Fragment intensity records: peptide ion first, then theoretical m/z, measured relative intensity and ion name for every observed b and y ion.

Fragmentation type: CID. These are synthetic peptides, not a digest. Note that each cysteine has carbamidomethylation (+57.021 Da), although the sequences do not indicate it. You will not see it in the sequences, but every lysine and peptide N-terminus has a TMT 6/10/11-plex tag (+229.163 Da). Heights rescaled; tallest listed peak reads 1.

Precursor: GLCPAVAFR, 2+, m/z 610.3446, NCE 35
175.119[0.090] (y1)
287.192[0.320] (b1)
322.187[0.060] (y2)
330.695[0.010] (y6++)
393.224[0.120] (y3)
400.276[0.350] (b2)
467.252[0.010] (y8++)
492.293[0.070] (y4)
560.306[0.940] (b3)
563.330[0.080] (y5)
657.359[0.070] (b4)
660.383[0.710] (y6)
728.396[0.840] (b5)
820.413[0.640] (y7)
827.465[1.000] (b6)
898.502[0.870] (b7)
933.497[0.230] (y8)
1045.570[0.520] (b8)

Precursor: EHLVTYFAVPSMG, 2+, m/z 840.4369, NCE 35
294.112[0.020] (y3)
391.165[0.410] (y4)
486.771[0.030] (b6++)
490.233[0.030] (y5)
496.272[0.020] (b2)
560.305[0.150] (b7++)
561.270[0.020] (y6)
595.824[0.400] (b8++)
609.356[0.030] (b3)
645.358[0.250] (b9++)
693.885[0.040] (b10++)
708.339[0.080] (y7)
737.401[0.060] (b11++)
802.921[0.030] (b12++)
809.472[0.280] (b5)
871.402[0.010] (y8)
972.450[0.070] (y9)
1119.604[0.070] (b7)
1190.641[0.100] (b8)
1289.709[1.000] (b9)

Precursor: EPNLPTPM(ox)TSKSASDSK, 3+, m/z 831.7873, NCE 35
359.213[0.375] (b1)
463.308[0.625] (y2)
683.393[0.250] (b4)
806.934[0.250] (y11++)
881.493[0.125] (b6)
905.985[0.250] (y13++)
1016.027[0.875] (b15++)
1068.075[1.000] (y16++)

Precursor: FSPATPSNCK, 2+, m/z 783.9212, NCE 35
376.276[0.090] (y1)
377.239[0.340] (b1)
417.721[0.040] (y5++)
464.271[0.520] (b2)
468.245[0.020] (y6++)
536.306[0.090] (y2)
552.289[0.040] (y8++)
561.323[0.010] (b3)
595.805[0.050] (y9++)
632.361[0.200] (b4)
650.349[0.080] (y3)
733.408[0.560] (b5)
737.381[0.050] (y4)
834.434[1.000] (y5)
917.493[0.040] (b7)
935.482[0.200] (y6)
1006.519[0.060] (y7)
1031.536[0.040] (b8)
1103.572[0.840] (y8)
1190.604[0.400] (y9)
1191.567[0.210] (b9)

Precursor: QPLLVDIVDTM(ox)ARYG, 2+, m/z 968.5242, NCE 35
358.229[0.500] (b1)
568.366[0.200] (b3)
681.450[0.300] (b4)
714.324[0.700] (y6)
780.518[0.400] (b5)
829.351[0.100] (y7)
849.477[0.200] (b13++)
895.545[1.000] (b6)
928.419[0.200] (y8)
931.008[0.600] (b14++)
1008.629[0.100] (b7)
1041.503[0.500] (y9)
1107.698[0.200] (b8)
1156.530[0.200] (y10)
1222.724[0.900] (b9)
1255.599[0.200] (y11)
1578.820[0.600] (y14)

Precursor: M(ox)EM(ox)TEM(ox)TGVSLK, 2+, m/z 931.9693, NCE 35
376.276[0.730] (y1)
377.206[0.200] (b1)
489.360[0.340] (y2)
490.786[0.060] (y7++)
506.248[0.280] (b2)
576.392[1.000] (y3)
605.831[0.010] (y9++)
653.284[0.120] (b3)
675.460[0.140] (y4)
732.482[0.630] (y5)
743.870[0.030] (y11++)
754.331[0.080] (b4)
833.529[0.450] (y6)
883.374[0.420] (b5)
980.565[0.480] (y7)
1030.409[0.120] (b6)
1109.607[0.210] (y8)
1131.457[0.150] (b7)
1188.478[0.080] (b8)
1210.655[0.220] (y9)
1287.547[0.490] (b9)
1357.690[0.280] (y10)
1374.579[0.140] (b10)
1486.733[0.260] (y11)
1487.663[0.390] (b11)